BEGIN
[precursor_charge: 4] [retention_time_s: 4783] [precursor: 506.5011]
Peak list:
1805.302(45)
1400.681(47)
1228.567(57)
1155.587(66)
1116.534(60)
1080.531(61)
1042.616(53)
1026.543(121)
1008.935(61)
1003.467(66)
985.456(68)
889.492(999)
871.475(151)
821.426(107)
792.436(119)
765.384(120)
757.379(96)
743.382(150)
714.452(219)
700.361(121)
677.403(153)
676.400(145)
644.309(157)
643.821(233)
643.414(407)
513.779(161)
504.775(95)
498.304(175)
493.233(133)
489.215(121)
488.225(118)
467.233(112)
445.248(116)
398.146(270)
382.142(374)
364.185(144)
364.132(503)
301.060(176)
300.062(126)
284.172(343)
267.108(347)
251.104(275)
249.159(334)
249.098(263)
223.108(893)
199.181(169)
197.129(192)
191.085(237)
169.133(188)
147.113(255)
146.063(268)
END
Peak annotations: y(1) +K = 147.113, y(2) +H = 284.172, y(4) +TL = 498.304, y(6) +FF = 792.436, y(7) +P = 889.492, y(7)++ = 445.248, y(8) +H = 1026.543, y(8)++ = 513.779, y(9) +E = 1155.587, y(10)++ +M = 643.821, y(11)++ +L = 700.361, y(13)++ +LE = 821.426, b(3) +MSY = 382.142, y(7)-H2O = 871.475, y(8)-H2O++ = 504.775, b(3)-H2O = 364.132, a(2) = 191.085, internal SY-CO = 223.108, internal EH-H2O = 249.098, internal SY = 251.104, internal EH = 267.108, internal SYL = 364.185, internal MEH = 398.146, internal PFFTLH = 743.382
Candidates, best first: {"MSYLELMEHPFFTLHK": "near certain"}
Elemental formula: C95H139N21O24S2
Calculated monoisotopic mass: 2021.9743 Da
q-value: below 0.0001
Source protein: Dual specificity mitogen-activated protein kinase kinase 3 (Map2k3, O09110)
Species: Mus musculus
Measured neutral mass: 2021.975 Da
Order not shown by the fragments: M1-Y3, L4-E5, T13-L14

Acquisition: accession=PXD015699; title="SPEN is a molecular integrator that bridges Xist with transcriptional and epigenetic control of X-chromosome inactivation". The material is from Mus musculus. Recorded for this sample: material: nuclear extract; extract: GFP-trap immunoprecipitate. The protein sample was treated with trypsin for digestion. Run on Q Exactive HF-X, fragmented with HCD.